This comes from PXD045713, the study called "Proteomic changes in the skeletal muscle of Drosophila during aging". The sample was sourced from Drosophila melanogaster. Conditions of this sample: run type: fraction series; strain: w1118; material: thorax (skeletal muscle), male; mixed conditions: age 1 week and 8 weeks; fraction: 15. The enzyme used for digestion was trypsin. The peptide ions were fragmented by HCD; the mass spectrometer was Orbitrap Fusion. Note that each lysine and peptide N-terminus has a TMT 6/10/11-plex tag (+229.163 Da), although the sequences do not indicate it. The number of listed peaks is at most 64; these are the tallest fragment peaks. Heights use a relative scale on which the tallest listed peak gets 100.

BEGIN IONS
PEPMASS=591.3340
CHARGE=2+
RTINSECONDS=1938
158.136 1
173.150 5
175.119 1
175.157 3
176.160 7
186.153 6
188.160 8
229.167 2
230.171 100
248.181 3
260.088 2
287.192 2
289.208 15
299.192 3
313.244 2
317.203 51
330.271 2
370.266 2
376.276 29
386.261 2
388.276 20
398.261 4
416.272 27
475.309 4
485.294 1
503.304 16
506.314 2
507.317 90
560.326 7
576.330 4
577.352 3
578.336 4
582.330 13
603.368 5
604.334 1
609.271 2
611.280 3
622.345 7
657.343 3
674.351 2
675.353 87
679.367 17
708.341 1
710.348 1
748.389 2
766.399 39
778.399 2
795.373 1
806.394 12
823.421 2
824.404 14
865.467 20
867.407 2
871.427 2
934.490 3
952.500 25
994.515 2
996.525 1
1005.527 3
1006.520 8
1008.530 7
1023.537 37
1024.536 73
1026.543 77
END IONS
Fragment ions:
m/z 230.171: intact tag
m/z 260.088: internal SGD
m/z 289.208: a1
m/z 317.203: b1
m/z 376.276: y1
m/z 388.276: a2
m/z 398.261: b2-H2O
m/z 416.272: b2
m/z 475.309: a3
m/z 485.294: b3-H2O
m/z 503.304: b3
m/z 507.317: y2
m/z 560.326: b4
m/z 582.330: p-H2O++
m/z 604.334: y3-H2O
m/z 622.345: y3
m/z 657.343: b5-H2O
m/z 675.353: b5
m/z 679.367: y4
m/z 748.389: y5-H2O
m/z 766.399: y5
m/z 778.399: a6
m/z 806.394: b6
m/z 865.467: y6
ID: SVSGDMK, probability 0.99
Modified residues: only the fixed ones; Chemical formula: C44[13C]8H90N10[15N]2O16S; Monoisotopic mass: 1180.6528 Da; Intensity explained: 63%; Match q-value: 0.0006; Residues the ladder does not order: none